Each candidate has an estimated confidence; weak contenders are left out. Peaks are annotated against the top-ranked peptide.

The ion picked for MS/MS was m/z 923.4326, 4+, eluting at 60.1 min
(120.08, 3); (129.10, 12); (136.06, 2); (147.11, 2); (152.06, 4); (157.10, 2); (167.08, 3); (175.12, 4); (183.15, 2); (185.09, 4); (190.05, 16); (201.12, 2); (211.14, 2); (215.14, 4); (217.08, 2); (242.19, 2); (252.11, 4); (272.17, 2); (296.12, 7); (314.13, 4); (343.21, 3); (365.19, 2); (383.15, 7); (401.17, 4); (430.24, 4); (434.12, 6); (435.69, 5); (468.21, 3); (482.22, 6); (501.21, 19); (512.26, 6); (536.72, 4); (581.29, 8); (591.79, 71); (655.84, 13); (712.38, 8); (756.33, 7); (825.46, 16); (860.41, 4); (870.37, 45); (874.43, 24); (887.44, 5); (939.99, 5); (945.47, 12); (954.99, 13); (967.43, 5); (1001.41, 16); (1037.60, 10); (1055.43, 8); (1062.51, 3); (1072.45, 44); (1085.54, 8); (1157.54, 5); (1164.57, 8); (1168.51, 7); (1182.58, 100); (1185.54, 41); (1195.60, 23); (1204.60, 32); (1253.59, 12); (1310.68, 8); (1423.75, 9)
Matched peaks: 175.12 -> y1 | 343.21 -> y3 | 430.24 -> y4 | 887.44 -> y9 | 1085.54 -> y11 | 1182.58 -> y12 | 591.79 -> y12^2 | 1310.68 -> y13 | 655.84 -> y13^2 | 1423.75 -> y14 | 712.38 -> y14^2 | 860.41 -> y16^2 | 1253.59 -> y24^2 | 252.11 -> b2 | 365.19 -> b3 | 512.26 -> b4 | 756.33 -> b6 | 870.37 -> b7 | 435.69 -> b7^2 | 1001.41 -> b8 | 501.21 -> b8^2 | 1072.45 -> b9 | 536.72 -> b9^2 | 1185.54 -> b10 | 1164.57 -> y12-18 | 954.99 -> y19-98^2 | 1204.60 -> y24-98^2 | 1055.43 -> b9-17 | 1168.51 -> b10-17 | 1157.54 -> a10 | 157.10 -> internal PS-28 | 167.08 -> internal PS-18 | 183.15 -> internal LP-28 | 185.09 -> internal PS | 201.12 -> internal SL | 211.14 -> internal LP | 217.08 -> internal SE | 242.19 -> internal LK | 296.12 -> internal PSE-18 | 314.13 -> internal PSE | 401.17 -> internal PSES | 120.08 -> F immonium
Sequence: HNLFEDNMALPSESVSSLT[Phospho]DLKPPTGSNQASPAR
Match confidence: weak, 40%
Not ruled out: HNLFEDNMALPSESVSS[Phospho]LTDLKPPTGSNQASPAR, very weak, 30%; HNLFEDNMALPSESVS[Phospho]SLTDLKPPTGSNQASPAR, very weak, 25%
Organism: Homo sapiens
Neutral mass: 3689.701 Da

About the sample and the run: The sample was taken from Homo sapiens. Experimental condition: material: cancer cell line. Protein digestion was performed with trypsin. Instrument for these spectra: Q Exactive Plus.